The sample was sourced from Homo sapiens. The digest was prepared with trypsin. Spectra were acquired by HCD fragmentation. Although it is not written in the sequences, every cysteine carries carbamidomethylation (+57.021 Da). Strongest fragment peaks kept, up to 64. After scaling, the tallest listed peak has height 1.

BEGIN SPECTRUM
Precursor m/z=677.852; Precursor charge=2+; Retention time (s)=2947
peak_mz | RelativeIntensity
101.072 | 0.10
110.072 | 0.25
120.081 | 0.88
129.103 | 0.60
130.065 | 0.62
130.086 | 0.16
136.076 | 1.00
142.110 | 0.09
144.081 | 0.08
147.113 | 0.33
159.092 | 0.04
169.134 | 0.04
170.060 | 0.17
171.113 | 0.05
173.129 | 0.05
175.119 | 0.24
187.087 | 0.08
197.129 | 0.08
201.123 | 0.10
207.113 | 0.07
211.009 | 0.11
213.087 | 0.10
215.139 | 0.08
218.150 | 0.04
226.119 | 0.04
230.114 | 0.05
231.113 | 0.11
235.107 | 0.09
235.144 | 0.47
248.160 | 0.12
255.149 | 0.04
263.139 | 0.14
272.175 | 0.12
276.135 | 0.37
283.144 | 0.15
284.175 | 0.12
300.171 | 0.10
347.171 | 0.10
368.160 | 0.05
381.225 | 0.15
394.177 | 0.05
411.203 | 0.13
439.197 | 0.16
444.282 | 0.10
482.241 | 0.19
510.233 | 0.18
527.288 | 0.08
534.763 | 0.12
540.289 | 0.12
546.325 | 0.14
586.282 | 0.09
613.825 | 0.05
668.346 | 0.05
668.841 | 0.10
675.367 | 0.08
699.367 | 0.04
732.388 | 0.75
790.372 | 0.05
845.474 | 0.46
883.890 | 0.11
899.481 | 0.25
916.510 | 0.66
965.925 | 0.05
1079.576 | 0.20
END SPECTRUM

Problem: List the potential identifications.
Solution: AGFYALGEGDKVK (very strong, 99%)

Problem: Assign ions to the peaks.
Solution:
| m/z | ion |
|---|---|
| 101.072 | a(2) |
| 120.081 | imm. F |
| 129.103 | y(1)-H2O |
| 130.086 | y(1)-NH3 |
| 136.076 | imm. Y |
| 147.113 | y(1) |
| 171.113 | internal-LG |
| 207.113 | internal-YA-CO |
| 235.107 | internal-YA |
| 276.135 | b(3) |
| 368.160 | internal-GFY |
| 411.203 | a(4) |
| 439.197 | b(4) |
| 482.241 | a(5) |
| 510.233 | b(5) |
| 540.289 | y(10)^2 |
| 546.325 | y(5) |
| 613.825 | y(11)^2 |
| 675.367 | y(6) |
| 732.388 | y(7) |
| 845.474 | y(8) |
| 899.481 | y(9)-NH3 |
| 916.510 | y(9) |
| 1079.576 | y(10) |

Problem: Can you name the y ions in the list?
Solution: y1, y5, y6, y7, y8, y9, y10 and y11.

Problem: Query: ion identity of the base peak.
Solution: At m/z 136.076: imm. Y, corresponding to the immonium ion of tyrosine.

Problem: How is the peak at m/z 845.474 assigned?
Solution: m/z 845.474 = y(8); the last 8 residues (LGEGDKVK), charge 1+.

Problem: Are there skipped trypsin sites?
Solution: 1 (after K11).